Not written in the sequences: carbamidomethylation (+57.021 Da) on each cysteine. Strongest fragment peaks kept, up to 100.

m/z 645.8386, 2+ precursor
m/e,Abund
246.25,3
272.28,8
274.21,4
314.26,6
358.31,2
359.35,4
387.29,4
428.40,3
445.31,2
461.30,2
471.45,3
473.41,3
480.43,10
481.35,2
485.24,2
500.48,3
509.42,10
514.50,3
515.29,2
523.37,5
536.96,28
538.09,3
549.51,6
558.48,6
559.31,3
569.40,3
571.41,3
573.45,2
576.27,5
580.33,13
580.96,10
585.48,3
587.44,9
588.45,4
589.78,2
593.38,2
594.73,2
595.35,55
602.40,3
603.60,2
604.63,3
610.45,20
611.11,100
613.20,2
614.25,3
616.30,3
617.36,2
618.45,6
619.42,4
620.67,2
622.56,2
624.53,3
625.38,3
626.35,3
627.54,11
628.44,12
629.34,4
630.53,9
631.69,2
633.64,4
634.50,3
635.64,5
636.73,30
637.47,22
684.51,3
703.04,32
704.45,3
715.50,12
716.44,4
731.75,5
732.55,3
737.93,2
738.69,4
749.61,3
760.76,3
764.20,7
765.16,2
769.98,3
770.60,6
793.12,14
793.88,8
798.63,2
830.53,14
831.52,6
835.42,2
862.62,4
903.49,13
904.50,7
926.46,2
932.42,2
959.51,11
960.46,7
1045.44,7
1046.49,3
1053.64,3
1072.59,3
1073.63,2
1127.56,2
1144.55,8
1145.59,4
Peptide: MSLEDKNNLVK
Confidence: very high
Mods: none | Chemical formula: C54H95N15O19S | Calculated mass: 1289.6649 Da | Explained intensity: 29% | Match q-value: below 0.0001 | Precursor neutral mass: 1289.663 Da
Explained peaks:
  246.25 y2
  359.35 y3
  473.41 y4
  587.44 y5
  715.50 y6
  830.53 y7
  959.51 y8
  480.43 y8++
  1072.59 y9
  536.96 y9++
  580.33 y10++
  461.30 b4
  576.27 b5
  704.45 b6
  932.42 b8
  1045.44 b9
  1144.55 b10
  314.26 b3-H2O
  1127.56 b10-NH3
  636.73 p-H2O++
  588.45 y5 isotope
  716.44 y6 isotope
  831.52 y7 isotope
  960.46 y8 isotope
  1046.49 b9 isotope
  1073.63 y9 isotope
  1145.59 b10 isotope

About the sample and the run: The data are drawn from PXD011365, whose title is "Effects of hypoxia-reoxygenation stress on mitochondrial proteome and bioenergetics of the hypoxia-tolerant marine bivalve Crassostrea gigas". The sample was sourced from Magallana gigas. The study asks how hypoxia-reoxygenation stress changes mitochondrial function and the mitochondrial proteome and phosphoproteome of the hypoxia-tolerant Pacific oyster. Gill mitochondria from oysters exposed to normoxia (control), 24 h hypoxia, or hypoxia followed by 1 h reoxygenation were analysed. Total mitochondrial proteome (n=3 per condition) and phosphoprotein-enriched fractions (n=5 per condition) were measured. Sample details: material: gill mitochondria; extract: phosphoprotein-enriched mitochondrial proteins. The enzyme used for digestion was trypsin. Fragment tolerance: 0.5 m/z.